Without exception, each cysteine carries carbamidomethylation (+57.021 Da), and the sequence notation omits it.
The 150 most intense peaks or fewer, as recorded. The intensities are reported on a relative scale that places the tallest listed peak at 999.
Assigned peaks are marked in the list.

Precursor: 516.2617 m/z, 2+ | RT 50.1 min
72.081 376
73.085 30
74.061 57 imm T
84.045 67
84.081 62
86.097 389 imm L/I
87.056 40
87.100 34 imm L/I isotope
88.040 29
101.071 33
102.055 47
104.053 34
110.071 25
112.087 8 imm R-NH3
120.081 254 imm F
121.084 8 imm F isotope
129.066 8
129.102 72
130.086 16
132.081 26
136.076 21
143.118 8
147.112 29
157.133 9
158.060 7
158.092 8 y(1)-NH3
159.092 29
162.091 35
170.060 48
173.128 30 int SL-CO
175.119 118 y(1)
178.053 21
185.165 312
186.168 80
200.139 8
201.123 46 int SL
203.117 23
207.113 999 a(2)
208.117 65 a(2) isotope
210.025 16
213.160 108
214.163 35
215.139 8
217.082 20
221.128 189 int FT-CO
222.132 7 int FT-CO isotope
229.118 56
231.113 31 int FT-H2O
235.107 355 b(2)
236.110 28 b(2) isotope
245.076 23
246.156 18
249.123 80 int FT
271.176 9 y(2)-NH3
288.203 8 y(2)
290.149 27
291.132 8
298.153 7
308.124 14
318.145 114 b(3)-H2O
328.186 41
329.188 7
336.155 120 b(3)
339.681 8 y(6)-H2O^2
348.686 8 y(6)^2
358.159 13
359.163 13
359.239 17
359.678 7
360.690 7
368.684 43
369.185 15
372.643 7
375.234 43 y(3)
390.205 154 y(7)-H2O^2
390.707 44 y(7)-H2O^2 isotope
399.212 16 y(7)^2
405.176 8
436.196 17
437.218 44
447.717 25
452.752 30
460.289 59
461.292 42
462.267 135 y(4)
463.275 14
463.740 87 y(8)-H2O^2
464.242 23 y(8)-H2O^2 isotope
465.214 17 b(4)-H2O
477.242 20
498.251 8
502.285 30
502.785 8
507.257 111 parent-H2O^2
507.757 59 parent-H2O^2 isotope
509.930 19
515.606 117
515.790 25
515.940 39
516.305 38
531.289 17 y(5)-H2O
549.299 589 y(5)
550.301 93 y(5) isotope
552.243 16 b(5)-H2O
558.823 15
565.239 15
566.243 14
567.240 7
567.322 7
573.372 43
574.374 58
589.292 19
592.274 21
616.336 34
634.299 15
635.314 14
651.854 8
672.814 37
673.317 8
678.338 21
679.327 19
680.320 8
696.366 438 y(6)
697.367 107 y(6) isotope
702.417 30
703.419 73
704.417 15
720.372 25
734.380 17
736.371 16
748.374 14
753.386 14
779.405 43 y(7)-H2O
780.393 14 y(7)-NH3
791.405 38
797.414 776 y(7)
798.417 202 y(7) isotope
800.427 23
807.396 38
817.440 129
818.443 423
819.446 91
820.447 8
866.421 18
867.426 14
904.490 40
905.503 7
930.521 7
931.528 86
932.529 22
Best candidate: SFTFSSSLR - firm
Modifications: none | Formula: C46H70N12O15 | Calculated mass: 1030.5084 Da | Precursor error: +0.5 ppm | Explained intensity: 59% | From protein: Zinc finger protein 670 (ZNF670, Q9BS34) | Taxon: Homo sapiens | Observed mass: 1030.509 Da

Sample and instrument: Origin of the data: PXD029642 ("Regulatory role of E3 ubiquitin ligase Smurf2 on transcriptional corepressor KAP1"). Organism of origin: Homo sapiens. Sample details: strain: HEK293T; material: cells; genotype: FLAG-KAP1 overexpression. Proteins were subjected to digestion with trypsin. Peptides were fragmented with HCD and the spectra were recorded on Q Exactive.